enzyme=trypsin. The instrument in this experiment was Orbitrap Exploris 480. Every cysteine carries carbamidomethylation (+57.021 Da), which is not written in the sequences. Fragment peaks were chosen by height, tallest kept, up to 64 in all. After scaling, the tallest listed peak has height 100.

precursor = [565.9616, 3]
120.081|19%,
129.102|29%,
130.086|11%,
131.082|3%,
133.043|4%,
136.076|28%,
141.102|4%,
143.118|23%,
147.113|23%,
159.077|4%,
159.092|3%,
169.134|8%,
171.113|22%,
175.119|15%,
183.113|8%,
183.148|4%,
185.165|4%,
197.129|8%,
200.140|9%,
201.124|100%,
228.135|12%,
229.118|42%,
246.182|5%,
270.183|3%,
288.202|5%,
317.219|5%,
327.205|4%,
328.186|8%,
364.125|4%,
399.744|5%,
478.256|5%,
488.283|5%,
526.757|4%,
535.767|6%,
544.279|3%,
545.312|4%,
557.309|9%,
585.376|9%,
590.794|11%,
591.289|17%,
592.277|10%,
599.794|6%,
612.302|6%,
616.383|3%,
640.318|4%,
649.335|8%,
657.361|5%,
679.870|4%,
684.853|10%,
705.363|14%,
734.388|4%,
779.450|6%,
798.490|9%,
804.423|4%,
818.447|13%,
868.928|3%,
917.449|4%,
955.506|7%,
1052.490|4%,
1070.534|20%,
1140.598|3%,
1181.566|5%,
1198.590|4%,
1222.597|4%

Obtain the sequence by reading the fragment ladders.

Precursor neutral mass is 1694.863 Da (m/z 565.9616, charge state 3+).

y ladder (C-terminus first), start = water + proton (19.018):
y1 147.113: +128.095 = K
y2 246.182: +99.069 = V
y3 317.219: +71.037 = A
y5 592.277: +275.058 = a mass that would fit C(+57.02) + D
y6 705.363: +113.086 = L/I
y7 818.447: +113.084 = L/I
y8 955.506: +137.059 = H
y9 1070.534: +115.028 = perhaps D
y10 1198.590: +128.056 = Q
Gap from the last y ion to MH+: 497.28 = a gap, not read here

Take a proton (1.007) as the start and read the b series from the N-terminus:
b2 229.118: +228.111 = a mass that would fit D + L/I, or E + V, or M + P
b3 328.186: +99.068 = V

From b 328.186, y 1198.590 and the neutral mass: 170.10 = a mass that would fit A + V, or G + L/I

These steps get as far as <228.111>V<170.10>Q<115.028>HLL<275.058>AVK, leaving the gaps open. I and L are not distinguished.

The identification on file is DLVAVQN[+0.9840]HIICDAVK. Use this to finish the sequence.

DL accounts for the 228.111 gap (calc. 228.111).
AV accounts for the 170.10 gap (calc. 170.106).
N[+0.9840] accounts for the 115.028 gap (calc. 115.027).
C[+57.0215]D accounts for the 275.058 gap (calc. 275.058).
Whole peptide: calculated 1694.866 Da, measured 1694.863.

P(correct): 0.99
Fragment assignments:
147.113,y_1
246.182,y_2
317.219,y_3
592.277,y_5
705.363,y_6
818.447,y_7
955.506,y_8
478.256,y_8 2+
1070.534,y_9
535.767,y_9 2+
1198.590,y_10
599.794,y_10 2+
649.335,y_11 2+
684.853,y_12 2+
734.388,y_13 2+
229.118,b_2
328.186,b_3
129.102,y_1-H2O
130.086,y_1-NH3
1181.566,y_10-NH3
590.794,y_10-H2O 2+
591.289,y_10-NH3 2+
201.124,a_2
143.118,VA-CO internal
171.113,VA internal
200.140,VQ-CO internal
228.135,VQ internal
270.183,VAV internal
133.043,C(cam) immonium